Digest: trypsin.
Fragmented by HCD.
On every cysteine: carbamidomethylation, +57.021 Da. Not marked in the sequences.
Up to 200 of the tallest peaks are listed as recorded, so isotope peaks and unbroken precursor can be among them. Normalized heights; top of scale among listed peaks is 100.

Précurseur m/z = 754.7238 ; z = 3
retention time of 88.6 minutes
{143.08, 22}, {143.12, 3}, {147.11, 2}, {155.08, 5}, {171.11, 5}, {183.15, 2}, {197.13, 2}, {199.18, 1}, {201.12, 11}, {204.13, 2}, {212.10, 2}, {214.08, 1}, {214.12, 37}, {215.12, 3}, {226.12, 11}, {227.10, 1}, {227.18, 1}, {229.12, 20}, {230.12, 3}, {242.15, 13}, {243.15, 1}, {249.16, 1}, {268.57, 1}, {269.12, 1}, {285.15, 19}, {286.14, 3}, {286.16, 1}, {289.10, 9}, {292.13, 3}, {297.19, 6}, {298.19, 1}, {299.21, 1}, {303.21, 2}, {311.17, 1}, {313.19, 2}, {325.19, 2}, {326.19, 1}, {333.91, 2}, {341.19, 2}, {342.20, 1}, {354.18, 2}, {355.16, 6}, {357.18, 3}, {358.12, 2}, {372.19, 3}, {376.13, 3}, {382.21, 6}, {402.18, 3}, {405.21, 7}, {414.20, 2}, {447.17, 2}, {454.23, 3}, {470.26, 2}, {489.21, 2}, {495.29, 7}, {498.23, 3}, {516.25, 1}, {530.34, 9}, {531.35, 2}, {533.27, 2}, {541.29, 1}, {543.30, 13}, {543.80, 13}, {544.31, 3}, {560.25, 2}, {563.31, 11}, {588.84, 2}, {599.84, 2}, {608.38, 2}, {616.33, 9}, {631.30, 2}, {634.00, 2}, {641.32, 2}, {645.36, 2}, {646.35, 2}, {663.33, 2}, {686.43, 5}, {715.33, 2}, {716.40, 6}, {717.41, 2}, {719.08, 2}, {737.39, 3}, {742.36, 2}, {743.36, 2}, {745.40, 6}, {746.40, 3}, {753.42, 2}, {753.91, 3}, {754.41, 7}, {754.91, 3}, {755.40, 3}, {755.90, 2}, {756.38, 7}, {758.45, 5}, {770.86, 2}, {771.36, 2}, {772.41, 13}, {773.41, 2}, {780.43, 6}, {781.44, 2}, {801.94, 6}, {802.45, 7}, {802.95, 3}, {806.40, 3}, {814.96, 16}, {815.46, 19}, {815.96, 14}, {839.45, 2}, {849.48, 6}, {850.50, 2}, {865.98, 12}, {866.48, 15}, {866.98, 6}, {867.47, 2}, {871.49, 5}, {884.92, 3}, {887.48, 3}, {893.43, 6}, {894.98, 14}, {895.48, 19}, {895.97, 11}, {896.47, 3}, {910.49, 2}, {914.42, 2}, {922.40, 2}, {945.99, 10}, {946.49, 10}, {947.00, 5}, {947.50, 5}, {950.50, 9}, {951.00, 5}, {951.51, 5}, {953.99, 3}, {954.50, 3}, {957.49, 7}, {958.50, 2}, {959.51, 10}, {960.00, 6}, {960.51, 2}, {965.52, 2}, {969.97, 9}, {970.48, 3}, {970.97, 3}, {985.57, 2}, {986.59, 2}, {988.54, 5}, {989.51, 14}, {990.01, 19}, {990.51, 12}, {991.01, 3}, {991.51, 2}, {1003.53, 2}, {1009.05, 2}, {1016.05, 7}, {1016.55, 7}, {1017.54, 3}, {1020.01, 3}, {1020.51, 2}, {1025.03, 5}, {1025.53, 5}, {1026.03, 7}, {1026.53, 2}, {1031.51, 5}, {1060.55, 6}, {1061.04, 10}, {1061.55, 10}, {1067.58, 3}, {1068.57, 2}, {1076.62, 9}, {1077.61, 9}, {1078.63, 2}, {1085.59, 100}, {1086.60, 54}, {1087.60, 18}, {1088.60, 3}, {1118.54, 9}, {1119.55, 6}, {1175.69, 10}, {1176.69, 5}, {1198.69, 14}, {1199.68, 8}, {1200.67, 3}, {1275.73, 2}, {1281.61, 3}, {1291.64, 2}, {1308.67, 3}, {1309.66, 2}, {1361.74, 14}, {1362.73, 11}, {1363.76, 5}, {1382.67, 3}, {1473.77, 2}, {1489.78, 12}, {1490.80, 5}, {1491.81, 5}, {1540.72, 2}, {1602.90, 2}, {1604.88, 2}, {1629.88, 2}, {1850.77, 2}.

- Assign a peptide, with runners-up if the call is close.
  [Carbamyl]-VAASCGAIQYIPTELDQVRK 0.99

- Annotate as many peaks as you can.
  143.08 → b1
147.11 → y1
201.12 → internal-LD-CO
212.10 → internal-AAS-H2O
214.12 → b2
215.12 → b2 M+1
229.12 → internal-LD
230.12 → internal-AAS
242.15 → internal-IQ
243.15 → internal-IQ M+1
285.15 → b3
289.10 → internal-CGA
292.13 → internal-QY
303.21 → y2
313.19 → internal-AIQ
354.18 → b4-H2O
357.18 → internal-LDQ
372.19 → b4
376.13 → internal-ASCG
402.18 → internal-CGAI
405.21 → internal-IQY
530.34 → y4
531.35 → y4 M+1
543.30 → y9++
543.80 → y9++ M+1
544.31 → y9++ M+2
599.84 → y10++
645.36 → y5
745.40 → y12++
758.45 → y6
801.94 → y13++
802.45 → y13++ M+1
802.95 → y13++ M+2
865.98 → y15++
866.48 → y15++ M+1
866.98 → y15++ M+2
945.99 → y16++
946.49 → y16++ M+1
947.00 → y16++ M+2
947.50 → y16++ M+3
988.54 → y8
989.51 → y17++
990.01 → y17++ M+1
990.51 → y17++ M+2
991.01 → y17++ M+3
1025.03 → y18++
1025.53 → y18++ M+1
1026.03 → y18++ M+2
1026.53 → y18++ M+3
1060.55 → y19++
1061.04 → y19++ M+1
1067.58 → y9-H2O
1068.57 → y9-H2O M+1
1085.59 → y9
1086.60 → y9 M+1
1087.60 → y9 M+2
1088.60 → y9 M+3
1198.69 → y10
1361.74 → y11
1362.73 → y11 M+1

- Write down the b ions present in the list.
  b1, b2, b3 and b4.